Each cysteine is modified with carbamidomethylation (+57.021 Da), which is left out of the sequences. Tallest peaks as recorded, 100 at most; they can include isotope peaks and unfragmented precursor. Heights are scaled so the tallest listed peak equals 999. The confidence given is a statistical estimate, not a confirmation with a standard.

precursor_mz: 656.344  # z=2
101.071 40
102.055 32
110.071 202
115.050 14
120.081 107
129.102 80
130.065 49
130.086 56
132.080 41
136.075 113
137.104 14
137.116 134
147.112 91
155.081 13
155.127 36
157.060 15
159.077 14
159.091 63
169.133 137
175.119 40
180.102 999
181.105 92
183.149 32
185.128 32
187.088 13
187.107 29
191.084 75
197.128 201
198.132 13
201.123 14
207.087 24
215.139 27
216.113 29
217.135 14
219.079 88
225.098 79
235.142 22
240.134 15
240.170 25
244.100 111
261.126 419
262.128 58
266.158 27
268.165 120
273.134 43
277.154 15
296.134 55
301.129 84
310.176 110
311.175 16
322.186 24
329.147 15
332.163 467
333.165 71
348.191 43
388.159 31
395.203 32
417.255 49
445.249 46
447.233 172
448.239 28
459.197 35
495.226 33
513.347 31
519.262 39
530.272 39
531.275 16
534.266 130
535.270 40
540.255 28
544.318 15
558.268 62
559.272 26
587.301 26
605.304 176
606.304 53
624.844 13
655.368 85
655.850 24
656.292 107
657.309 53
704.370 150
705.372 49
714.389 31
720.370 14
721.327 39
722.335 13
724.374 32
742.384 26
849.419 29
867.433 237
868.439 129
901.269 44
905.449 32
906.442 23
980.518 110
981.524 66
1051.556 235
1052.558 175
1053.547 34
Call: LM[Oxidation]ALYVASHYK 99%
Theoretical neutral mass: 1310.6693 Da; Matched intensity: 60%; Bonds covered: 9 of 10; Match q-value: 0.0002; From protein: RNA cytidine acetyltransferase (NAT10, Q9H0A0); Location: 529-539; Taxon: Homo sapiens; Measured neutral mass: 1310.673 Da; Order not fixed by the main ion series: L1-M2
Peak labels: y1 147.112; y2 310.176; y3 447.233; y4 534.266; y5 605.304; y6 704.370; y7 867.433; y8 980.518; y9 1051.556; b2 261.126; b3 332.163; b4 445.249; y1-H2O 129.102; y1-NH3 130.086; y7-H2O 849.419; b2-CH4SO 197.128; b3-CH4SO 268.165; a4 417.255; internal AS 159.077; internal AL 185.128; internal M[Oxidation]A-CO 191.084; internal SH-H2O 207.087; internal M[Oxidation]A 219.079; internal SH 225.098; internal HY-CO 273.134; internal LY 277.154; internal ASH 296.134; internal HY 301.129; internal ALY 348.191; internal SHY 388.159; internal VASH 395.203; internal ASHY 459.197; internal M[Oxidation]ALY 495.226; imm. H 110.071; imm. Y 136.075; b2-CH4SO 13C 198.132; b2 13C 262.128; b3 13C 333.165; y3 13C 448.239; y4 13C 535.270; y5 13C 606.304; y6 13C 705.372; y7 13C 868.439; y8 13C 981.524; y9 13C 1052.558

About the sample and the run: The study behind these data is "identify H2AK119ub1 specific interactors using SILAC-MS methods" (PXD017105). Sample: Homo sapiens. Sample conditions: strain: HEK293T; material: nuclear extract pull-down; extract: mononucleosome pull-down, in-gel digest; bait: H2AK119ub1 mononucleosome and unmodified H2A mononucleosome mixed. Proteolysis was carried out with trypsin. Run on Q Exactive, fragmented with HCD.